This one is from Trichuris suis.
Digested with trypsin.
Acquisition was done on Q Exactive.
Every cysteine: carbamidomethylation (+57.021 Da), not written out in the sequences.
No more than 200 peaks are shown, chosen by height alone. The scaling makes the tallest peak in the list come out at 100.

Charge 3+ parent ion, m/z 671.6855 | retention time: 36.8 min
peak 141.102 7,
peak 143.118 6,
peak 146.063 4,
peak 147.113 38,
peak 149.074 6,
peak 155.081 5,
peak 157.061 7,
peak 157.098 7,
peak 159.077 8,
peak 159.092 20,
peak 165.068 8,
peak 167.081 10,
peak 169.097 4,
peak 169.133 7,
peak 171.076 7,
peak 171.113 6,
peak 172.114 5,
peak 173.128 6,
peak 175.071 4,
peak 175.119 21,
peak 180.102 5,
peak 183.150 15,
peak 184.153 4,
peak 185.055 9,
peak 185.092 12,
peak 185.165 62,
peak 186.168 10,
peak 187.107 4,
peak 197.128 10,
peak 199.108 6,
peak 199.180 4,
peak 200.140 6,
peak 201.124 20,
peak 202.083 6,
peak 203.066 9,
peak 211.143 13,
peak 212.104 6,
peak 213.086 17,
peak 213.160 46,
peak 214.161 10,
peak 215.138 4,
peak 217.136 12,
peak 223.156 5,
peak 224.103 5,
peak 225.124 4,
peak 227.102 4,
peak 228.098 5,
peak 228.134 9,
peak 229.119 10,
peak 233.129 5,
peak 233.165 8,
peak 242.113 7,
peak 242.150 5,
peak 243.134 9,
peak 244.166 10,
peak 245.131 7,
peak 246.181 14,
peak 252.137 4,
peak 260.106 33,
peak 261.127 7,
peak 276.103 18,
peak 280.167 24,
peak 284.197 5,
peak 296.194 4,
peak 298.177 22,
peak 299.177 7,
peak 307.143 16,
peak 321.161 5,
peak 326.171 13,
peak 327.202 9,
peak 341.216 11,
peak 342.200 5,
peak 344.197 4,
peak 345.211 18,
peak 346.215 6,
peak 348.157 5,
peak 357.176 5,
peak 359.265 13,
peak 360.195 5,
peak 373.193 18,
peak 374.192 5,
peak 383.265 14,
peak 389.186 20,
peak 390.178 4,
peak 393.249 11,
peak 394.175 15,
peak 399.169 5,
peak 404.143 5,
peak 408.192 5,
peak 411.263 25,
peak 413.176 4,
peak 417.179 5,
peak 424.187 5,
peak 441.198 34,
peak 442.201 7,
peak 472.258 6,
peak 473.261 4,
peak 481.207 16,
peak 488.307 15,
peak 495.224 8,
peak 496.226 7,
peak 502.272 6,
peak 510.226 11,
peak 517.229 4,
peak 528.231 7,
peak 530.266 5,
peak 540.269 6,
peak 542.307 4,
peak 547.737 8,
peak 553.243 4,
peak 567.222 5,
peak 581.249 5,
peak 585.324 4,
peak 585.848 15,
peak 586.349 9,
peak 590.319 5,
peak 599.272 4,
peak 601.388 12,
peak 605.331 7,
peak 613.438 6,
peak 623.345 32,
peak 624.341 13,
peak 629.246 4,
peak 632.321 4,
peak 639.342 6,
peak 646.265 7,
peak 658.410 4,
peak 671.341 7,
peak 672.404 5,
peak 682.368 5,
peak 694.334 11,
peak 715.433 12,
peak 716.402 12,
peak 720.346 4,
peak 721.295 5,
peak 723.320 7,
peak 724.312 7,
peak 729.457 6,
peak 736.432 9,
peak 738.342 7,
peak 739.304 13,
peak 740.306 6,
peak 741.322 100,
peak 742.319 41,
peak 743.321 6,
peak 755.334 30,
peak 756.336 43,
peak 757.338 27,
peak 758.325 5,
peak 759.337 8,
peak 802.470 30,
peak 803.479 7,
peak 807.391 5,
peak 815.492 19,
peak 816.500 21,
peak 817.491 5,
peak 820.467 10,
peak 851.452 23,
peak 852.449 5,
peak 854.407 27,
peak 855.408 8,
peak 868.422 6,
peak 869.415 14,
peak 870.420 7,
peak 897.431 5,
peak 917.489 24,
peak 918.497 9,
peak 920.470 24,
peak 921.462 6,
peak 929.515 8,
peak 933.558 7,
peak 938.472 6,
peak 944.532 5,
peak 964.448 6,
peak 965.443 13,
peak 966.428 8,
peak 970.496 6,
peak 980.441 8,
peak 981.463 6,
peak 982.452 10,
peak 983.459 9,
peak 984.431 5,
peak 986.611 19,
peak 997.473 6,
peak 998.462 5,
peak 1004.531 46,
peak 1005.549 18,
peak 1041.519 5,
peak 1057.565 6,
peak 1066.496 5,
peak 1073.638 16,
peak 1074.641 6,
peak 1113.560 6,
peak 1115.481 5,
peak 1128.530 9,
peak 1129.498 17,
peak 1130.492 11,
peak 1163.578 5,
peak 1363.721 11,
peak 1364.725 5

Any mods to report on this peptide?
No, none to report.

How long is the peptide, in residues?
19 residues in total.

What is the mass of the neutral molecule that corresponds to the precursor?
It is 2012.035 Da, since (m/z − 1.00728) × 3 gives that value.

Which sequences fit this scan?
IPSIPDLDSASDSNIELVK (99%)

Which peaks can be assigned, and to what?
147.113 y1; 246.181 y2; 359.265 y3; 488.307 y4; 601.388 y5; 715.433 y6; 802.470 y7; 917.489 y8; 1004.531 y9; 211.143 b2; 298.177 b3; 411.263 b4; 623.345 b6; 736.432 b7; 851.452 b8; 938.472 b9; 1057.565 y10-H2O; 280.167 b3-H2O; 393.249 b4-H2O; 605.331 b6-H2O; 920.470 b9-H2O; 183.150 a2; 383.265 a4; 326.171 int(IPD); 342.200 int(ELV); 357.176 int(NIE); 404.143 int(SDSN); 441.198 int(PDLD); 528.231 int(PDLDS); 184.153 a2+i; 442.201 int(PDLD)+i; 803.479 y7+i; 852.449 b8+i; 918.497 y8+i
Likely interfering peptide: VLM[Oxidation]QLPYSSCK (2+), giving 213.160 b2; 307.143 y2; 360.195 b3; 394.175 y3; 481.207 y4; 741.322 y6; 854.407 y7; 1129.498 y9